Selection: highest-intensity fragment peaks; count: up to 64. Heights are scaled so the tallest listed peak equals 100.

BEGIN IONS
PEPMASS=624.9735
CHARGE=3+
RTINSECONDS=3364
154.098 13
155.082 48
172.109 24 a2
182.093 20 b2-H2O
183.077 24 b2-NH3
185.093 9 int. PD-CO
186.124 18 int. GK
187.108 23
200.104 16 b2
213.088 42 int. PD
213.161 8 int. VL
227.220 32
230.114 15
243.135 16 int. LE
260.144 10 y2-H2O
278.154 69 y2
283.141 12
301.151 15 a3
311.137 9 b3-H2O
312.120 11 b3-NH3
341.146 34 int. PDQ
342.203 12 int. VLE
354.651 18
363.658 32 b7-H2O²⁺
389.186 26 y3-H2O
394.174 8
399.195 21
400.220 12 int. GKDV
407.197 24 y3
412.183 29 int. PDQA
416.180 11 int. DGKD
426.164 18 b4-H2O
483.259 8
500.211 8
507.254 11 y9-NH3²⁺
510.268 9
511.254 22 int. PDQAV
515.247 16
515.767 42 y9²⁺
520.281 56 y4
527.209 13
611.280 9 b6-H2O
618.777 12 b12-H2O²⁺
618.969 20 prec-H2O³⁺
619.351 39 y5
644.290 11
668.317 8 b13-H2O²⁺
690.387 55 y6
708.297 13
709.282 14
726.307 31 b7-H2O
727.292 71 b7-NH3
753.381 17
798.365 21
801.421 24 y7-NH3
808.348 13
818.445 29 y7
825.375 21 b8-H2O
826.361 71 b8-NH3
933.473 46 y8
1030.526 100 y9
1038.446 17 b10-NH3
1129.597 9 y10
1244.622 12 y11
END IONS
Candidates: {"QAEDGKDVPDQAVLEMK": 0.99}
PTMs: none
Formula: C78H129N21O30S
Calculated monoisotopic mass: 1871.8935 Da
Intensity explained: 78%
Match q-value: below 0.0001
Precursor neutral mass: 1871.899 Da

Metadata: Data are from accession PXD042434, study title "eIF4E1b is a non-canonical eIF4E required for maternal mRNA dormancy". Sample source (organism): Danio rerio. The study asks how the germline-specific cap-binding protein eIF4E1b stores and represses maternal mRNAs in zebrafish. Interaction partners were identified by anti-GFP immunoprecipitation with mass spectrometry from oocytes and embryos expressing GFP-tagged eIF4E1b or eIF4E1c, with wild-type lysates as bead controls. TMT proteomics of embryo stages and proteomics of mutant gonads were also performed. Digestion of the proteins employed trypsin. Which fragmentation method? HCD.